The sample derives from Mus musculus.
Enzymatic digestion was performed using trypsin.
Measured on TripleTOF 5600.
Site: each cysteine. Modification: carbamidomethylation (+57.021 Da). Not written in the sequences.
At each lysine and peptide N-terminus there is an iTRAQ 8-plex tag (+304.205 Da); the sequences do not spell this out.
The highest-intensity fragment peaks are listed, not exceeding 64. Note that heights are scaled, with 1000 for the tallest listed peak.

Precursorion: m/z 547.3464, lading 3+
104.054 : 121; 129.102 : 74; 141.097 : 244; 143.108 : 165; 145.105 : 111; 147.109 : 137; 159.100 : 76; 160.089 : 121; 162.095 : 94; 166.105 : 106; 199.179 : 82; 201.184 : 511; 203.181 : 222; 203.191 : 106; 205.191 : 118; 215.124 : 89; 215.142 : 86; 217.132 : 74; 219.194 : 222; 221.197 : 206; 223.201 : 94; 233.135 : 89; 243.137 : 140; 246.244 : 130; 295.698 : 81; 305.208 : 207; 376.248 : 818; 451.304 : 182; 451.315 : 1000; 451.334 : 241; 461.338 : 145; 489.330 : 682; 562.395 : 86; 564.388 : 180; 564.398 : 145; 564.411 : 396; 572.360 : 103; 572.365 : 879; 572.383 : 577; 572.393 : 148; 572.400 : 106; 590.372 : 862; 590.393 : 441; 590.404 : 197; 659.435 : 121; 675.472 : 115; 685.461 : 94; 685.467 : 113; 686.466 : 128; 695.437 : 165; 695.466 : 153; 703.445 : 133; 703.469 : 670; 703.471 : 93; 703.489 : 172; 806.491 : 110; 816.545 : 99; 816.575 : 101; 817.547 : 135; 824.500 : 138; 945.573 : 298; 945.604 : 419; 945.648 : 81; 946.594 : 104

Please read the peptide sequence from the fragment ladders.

With m/z 547.3464 and charge 3+, the precursor has a neutral mass of 1639.017 Da.

From a start of water plus a proton (19.018), the y ions read from the C-terminal end:
y1 451.315: +432.297 = K(+304.21)
y2 564.398: +113.083 = L/I
y3 695.437: +131.039 = M
MH+ minus the last y ion: 944.59 = a stretch of undetermined residues

In the b series, reading runs from the N-terminus and begins at a proton (1.007):
b1 376.248: +375.241 = A with the terminal +304.21
b2 489.330: +113.082 = L/I
b3 590.372: +101.042 = T
b4 703.469: +113.097 = L/I
b5 816.545: +113.076 = L/I
b6 945.573: +129.028 = E
Gap from the last b ion to MH+ - H2O: 676.44 = a stretch of undetermined residues

Matched to AITILEMIK, 1639.020 Da calc. Note that the steps do not separate L from I.

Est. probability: 0.99
Assigned peaks: imm M 104.054 | intact tag 305.208 | b1 376.248 | y1 451.315 | a2 461.338 | b2 489.330 | y2 564.398 | b3-H2O 572.365 | b3 590.372 | y3 695.437 | b4 703.469 | b5 816.545 | b6 945.573